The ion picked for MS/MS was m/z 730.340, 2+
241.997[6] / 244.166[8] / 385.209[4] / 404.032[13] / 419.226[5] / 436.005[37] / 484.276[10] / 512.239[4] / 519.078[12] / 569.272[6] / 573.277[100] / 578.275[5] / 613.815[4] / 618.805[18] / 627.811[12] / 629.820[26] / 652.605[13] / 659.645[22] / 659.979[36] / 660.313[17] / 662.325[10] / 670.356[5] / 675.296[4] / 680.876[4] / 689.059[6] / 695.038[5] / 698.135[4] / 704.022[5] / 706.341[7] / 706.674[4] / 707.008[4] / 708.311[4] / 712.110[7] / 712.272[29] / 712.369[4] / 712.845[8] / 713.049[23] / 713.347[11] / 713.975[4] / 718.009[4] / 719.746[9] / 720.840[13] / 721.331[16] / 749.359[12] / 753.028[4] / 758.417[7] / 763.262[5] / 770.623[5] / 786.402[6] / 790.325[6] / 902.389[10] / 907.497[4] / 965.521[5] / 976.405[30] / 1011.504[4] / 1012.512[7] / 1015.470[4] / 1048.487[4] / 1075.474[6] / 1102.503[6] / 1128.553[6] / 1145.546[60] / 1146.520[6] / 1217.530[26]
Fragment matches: {"512.24": "y4+", "675.30": "y5+ +Y", "790.33": "y6+ +D", "976.41": "y7+ +W", "1075.47": "y8+ +V", "1146.52": "y9+ +A", "385.21": "b4+", "484.28": "b5+ +V", "670.36": "b6+ +W", "721.33": "parent-H2O++"}
Peptide: ALEAVWDYSYDK (90%)
Formula: C68H94N14O22 | Calculated mass: 1458.6667 Da | Intensity explained: 12%

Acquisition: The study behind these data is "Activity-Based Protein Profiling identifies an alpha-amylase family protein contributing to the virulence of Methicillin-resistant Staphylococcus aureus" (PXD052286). Derived from Staphylococcus aureus. Conditions of this sample: strain: USA300 JE2; material: cells; medium: tryptic soy agar with 100 mM MgCl2; time: 24 h growth; extract: streptavidin enrichment of probe-labelled proteins. Peptides were generated by digestion with trypsin. Fragmentation by CID; spectra measured on LTQ Orbitrap.